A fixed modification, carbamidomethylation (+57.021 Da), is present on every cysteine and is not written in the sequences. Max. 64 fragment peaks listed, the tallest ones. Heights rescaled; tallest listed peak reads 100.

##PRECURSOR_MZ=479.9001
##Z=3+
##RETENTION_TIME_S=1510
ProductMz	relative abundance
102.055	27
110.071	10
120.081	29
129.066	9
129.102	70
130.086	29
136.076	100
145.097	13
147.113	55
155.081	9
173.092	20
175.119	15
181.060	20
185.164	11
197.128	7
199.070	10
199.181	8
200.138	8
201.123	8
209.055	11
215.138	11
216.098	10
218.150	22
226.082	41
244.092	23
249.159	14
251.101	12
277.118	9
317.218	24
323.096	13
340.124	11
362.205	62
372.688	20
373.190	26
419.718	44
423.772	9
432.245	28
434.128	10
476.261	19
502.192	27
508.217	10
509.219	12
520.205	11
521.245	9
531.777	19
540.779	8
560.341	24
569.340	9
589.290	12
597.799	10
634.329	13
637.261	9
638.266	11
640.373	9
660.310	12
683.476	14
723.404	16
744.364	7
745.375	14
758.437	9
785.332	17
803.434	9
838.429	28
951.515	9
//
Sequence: ENNEIDYKDVAK - very strong
Modifications: none; Formula: C61H96N16O24; Monoisotopic mass: 1436.6783 Da; Observed mass: 1436.678 Da
Labelled peaks:
  136.076 Y immonium
  129.102 y1-H2O
  362.205 y6++
  147.113 y1
  419.718 y7++
  226.082 b2-H2O
  130.086 y1-NH3
  838.429 y7
  432.245 y4
  102.055 a1
  317.218 y3
  560.341 y5
  244.092 b2
  218.150 y2
  476.261 y8++
  531.777 y9-H2O++
  723.404 y6
  589.290 y10-NH3++
  340.124 b3-H2O
  597.799 y10++
  216.098 a2
  951.515 y8
  201.123 y2-NH3
  200.138 y2-H2O
  540.779 y9++

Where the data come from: Protease: trypsin.